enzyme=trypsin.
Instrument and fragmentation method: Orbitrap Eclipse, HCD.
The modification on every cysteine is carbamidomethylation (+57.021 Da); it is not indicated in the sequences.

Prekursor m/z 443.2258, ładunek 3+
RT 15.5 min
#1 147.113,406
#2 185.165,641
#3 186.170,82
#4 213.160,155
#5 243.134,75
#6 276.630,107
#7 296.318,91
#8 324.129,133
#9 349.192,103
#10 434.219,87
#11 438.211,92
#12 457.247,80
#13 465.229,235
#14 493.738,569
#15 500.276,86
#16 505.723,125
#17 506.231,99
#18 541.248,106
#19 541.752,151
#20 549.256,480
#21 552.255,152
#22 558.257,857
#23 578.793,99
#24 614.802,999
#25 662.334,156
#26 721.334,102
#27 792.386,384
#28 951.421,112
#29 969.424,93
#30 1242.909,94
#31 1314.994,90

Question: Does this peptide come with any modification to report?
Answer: No, nothing to report.

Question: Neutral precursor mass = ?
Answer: With 1.00728 as the proton mass, (m/z − 1.00728) × 3 = 1326.656 Da.

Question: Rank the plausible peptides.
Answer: {"VLEGHAEKDAMK": 0.99}

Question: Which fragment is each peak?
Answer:
- y1, 147.113
- a2, 185.165
- a2 isotope, 186.170
- b2, 213.160
- internal-LE, 243.134
- internal-EGH, 324.129
- y3, 349.192
- y8++, 465.229
- y9++, 493.738
- y10-H2O++, 549.256
- y10++, 558.257
- y11++, 614.802
- y7, 792.386

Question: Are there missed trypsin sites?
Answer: 1 in total, after K8.

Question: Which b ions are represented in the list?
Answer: b2.

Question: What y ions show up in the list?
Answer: y1, y3, y7, y8, y9, y10 and y11.

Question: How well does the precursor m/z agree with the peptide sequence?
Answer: -3.5 ppm, based on a calculated m/z of 443.2273.